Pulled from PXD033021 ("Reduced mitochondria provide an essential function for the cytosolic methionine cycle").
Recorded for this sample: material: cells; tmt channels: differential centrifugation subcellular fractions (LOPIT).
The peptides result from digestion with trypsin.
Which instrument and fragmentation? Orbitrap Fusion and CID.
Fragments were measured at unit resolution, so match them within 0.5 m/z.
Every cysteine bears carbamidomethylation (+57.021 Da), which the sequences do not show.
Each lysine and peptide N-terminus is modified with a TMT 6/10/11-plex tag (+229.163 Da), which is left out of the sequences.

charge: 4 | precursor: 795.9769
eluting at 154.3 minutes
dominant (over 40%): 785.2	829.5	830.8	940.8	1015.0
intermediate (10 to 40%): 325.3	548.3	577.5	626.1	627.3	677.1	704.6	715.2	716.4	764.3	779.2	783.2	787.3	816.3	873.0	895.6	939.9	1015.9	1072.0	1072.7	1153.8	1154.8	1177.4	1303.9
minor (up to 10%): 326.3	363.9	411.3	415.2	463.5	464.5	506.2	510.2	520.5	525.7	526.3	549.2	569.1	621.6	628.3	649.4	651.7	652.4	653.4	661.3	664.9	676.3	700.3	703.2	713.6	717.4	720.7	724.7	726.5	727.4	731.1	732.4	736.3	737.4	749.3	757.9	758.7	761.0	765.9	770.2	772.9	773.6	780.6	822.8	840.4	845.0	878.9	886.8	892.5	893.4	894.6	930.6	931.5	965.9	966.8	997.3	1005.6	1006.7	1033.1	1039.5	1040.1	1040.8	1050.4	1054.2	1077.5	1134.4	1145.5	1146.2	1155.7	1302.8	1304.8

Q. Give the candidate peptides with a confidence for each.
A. YLPLLPINPAAEKPSLLVGSTPLYR 0.99

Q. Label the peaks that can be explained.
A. 548.3 y4, 649.4 y5, 325.3 y5^2, 736.3 y6, 892.5 y8, 1302.8 y12, 1015.0 y17^2, 677.1 y17^3, 1072.0 y18^2, 785.2 y20^3, 506.2 b2, 716.4 b4, 829.5 b5, 1039.5 b7, 1153.8 b8, 577.5 b8^2, 626.1 b9^2, 939.9 b13^2, 1303.9 b10-H2O, 549.2 y4 iso1, 717.4 b4 iso1, 1154.8 b8 iso1

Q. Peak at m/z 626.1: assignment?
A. Assignment for m/z 626.1: b9^2, i.e. the first 9 residues (YLPLLPINP), charge 2+.

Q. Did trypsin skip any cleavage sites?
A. Zero missed sites.

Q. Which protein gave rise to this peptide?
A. Threonine synthase (PAPYR_2661, A0ABQ8UNS8), residues 59 to 83.